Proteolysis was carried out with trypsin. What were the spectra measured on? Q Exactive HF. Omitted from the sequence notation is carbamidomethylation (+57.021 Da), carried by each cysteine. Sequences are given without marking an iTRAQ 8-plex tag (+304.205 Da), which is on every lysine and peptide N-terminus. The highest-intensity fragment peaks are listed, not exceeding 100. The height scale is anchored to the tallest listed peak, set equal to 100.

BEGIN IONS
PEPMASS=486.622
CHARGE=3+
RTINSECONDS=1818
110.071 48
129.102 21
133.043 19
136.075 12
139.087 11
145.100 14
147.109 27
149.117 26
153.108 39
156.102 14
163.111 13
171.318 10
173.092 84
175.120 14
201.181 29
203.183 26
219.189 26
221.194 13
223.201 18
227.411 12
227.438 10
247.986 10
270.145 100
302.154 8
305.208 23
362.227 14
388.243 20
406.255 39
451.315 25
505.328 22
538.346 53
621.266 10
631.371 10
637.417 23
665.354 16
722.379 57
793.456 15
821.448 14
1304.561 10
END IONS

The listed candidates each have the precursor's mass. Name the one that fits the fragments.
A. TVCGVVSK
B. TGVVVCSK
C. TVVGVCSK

Answer A: TVCGVVSK. Matching b and y ions: 8 for A, 3 for B and 4 for C.

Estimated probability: 0.99
Annotated peaks:
451.315: y1 +K
538.346: y2 +S
637.417: y3 +V
406.255: b1 +T
505.328: b2 +V
665.354: b3 +C
722.379: b4 +G
821.448: b5 +V
388.243: y5-H2O^2
133.043: imm. C(cam)